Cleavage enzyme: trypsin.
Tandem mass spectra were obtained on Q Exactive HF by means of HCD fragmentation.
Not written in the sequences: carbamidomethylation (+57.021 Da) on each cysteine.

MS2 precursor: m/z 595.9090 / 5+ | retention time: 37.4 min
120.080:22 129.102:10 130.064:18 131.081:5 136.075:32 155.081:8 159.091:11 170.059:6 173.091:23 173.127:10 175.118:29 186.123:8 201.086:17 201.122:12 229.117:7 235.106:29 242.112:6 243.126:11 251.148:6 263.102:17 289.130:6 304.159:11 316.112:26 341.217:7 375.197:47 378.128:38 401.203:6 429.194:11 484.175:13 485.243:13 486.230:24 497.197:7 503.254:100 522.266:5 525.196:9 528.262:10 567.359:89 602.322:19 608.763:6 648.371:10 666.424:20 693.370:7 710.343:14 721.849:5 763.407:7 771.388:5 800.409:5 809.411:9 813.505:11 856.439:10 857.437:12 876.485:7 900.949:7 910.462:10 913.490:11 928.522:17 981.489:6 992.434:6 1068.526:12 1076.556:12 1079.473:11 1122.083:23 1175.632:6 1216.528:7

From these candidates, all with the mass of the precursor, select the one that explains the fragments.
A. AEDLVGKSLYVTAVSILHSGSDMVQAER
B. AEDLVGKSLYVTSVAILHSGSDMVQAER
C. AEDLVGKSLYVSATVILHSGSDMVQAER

C fits best. For the b and y ions, the match counts are 20 for A, 20 for B and 22 for C.

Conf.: 0.99
Fragment assignments: y1 = 175.118; y2 = 304.159; y3 = 375.197; y4 = 503.254; y5 = 602.322; y9 = 992.434; y10 = 1079.473; y11 = 1216.528; y11^2 = 608.763; y13^2 = 721.849; y14^2 = 771.388; y16^2 = 857.437; y17^2 = 900.949; b2 = 201.086; b3 = 316.112; b4 = 429.194; b5 = 528.262; b8 = 800.409; b9 = 913.490; b10 = 1076.556; b11 = 1175.632; b22^2 = 1122.083; y4-H2O = 485.243; y4-NH3 = 486.230; y4-H2O^2 = 243.126; a2 = 173.091; a4 = 401.203; internal-SL-CO = 173.127; internal-GK = 186.123; internal-SL = 201.122; internal-DL = 229.117; internal-LH = 251.148; imm(Y) = 136.075
Likely interfering peptide: DFDFVPPVVR, 2+, precursor 595.81. Ions: b2 = 263.102; b3 = 378.128; b4 = 525.196; y5 = 567.359; y6 = 666.424; y8 = 928.522